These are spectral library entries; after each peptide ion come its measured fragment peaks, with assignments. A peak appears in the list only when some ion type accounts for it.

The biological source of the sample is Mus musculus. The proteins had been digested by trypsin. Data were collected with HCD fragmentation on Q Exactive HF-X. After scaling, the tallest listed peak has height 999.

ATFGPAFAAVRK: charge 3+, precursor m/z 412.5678
120.0809	999 (imm(F))
145.0971	471 (a2)
173.0921	262 (b2)
205.0972	60 (internal-FG)
226.1186	190 (internal-GPA)
302.1486	95 (b3-H2O)
316.1652	59 (internal-PAF)
373.1875	70 (internal-FGPA)
430.2607	340 (y8²⁺)
458.7719	304 (y9²⁺)
473.3190	285 (y4)
532.3096	84 (y10²⁺)
544.3560	463 (y5)
691.4254	406 (y6)
745.4420	16 (y7-NH3)
762.4613	249 (y7)
859.5138	68 (y8)
916.5317	77 (y9)
Reliability: 99%

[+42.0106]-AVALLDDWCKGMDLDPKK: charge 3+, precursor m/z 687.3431
147.1130	115 (y1)
159.0921	124 (imm(W))
185.1288	136 (a2)
213.1240	892 (b2)
226.1557	463 (internal-PK)
284.1613	765 (b3)
354.2505	72 (y3-H2O)
372.2613	999 (y3)
397.2457	145 (b4)
600.3747	110 (y5)
718.3425	122 (y12²⁺)
775.8542	177 (y13²⁺)
832.3962	331 (y14²⁺)
888.9360	242 (y15²⁺)
903.4711	181 (y8)
924.4580	259 (y16²⁺)
1134.5609	81 (y10)
Reliability: 99%

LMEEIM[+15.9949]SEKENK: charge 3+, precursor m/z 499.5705
129.1026	999 (y1-H2O)
147.1131	415 (y1)
217.1373	414 (a2)
261.1573	162 (y2)
497.7459	93 (y8²⁺)
518.2985	85 (y4)
626.7890	81 (y10²⁺)
647.3341	339 (y5)
734.3683	179 (y6)
817.4087	69 (y7-CH4SO)
881.4024	67 (y7)
Reliability: 99%

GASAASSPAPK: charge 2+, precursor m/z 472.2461
70.0660	199 (imm(P))
84.0815	279 (imm(K-NH3))
101.0716	443 (a2)
129.0664	547 (b2)
129.1026	420 (y1-H2O)
131.0819	507 (internal-AS-CO)
159.0768	630 (internal-AS)
198.0878	493 (b3-H2O)
216.0986	370 (b3)
226.1554	193 (y2-H2O)
244.1661	845 (y2)
269.1249	352 (b4-H2O)
315.2039	45 (y3)
340.1620	81 (b5-H2O)
343.1616	38 (internal-ASSP)
399.2098	82 (y9-H2O²⁺)
412.2555	359 (y4)
499.2879	196 (y5)
586.3203	702 (y6)
639.3529	54 (y7-H2O)
657.3577	999 (y7)
728.3943	288 (y8)
797.4171	29 (y9-H2O)
815.4228	184 (y9)
Reliability: 99%